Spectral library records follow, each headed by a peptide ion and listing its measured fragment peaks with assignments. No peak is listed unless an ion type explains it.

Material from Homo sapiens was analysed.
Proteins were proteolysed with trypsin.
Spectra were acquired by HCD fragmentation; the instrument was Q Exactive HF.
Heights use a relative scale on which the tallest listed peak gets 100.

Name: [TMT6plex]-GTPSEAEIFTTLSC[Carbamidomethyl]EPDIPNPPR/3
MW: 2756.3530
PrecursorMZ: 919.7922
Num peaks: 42
120.081 31 imm. F
167.082 4 int. PS-H2O
175.119 13 y1
185.092 11 int. PS
201.087 10 int. EA
201.123 3 int. LS
212.103 7 int. PN
213.087 13 int. PD
215.139 3 int. TL
230.170 10 whole tag
248.070 3 int. SC[Carbamidomethyl]
255.145 5 y2-NH3
272.172 3 y2
290.080 3 int. C[Carbamidomethyl]E
326.171 3 int. PDI
351.214 3 y3-H2O
352.198 22 y3-NH3
360.244 3 a2
369.224 25 y3
388.239 12 b2
466.241 4 y4-NH3
554.315 3 b4-H2O
563.294 4 y5-NH3
572.324 5 b4
580.320 44 y5
673.372 4 a5
693.404 47 y6
701.367 35 b5
744.409 3 a6
772.404 22 b6
873.451 10 a7
883.434 3 b7-H2O
901.446 100 b7
905.483 25 y8
986.537 5 a8
1014.531 30 b8
1034.525 4 y9
1161.599 7 b9
1194.558 6 y10
1244.633 3 b10-H2O
1281.590 11 y11
1345.685 3 b11-H2O
Probability correct: 0.99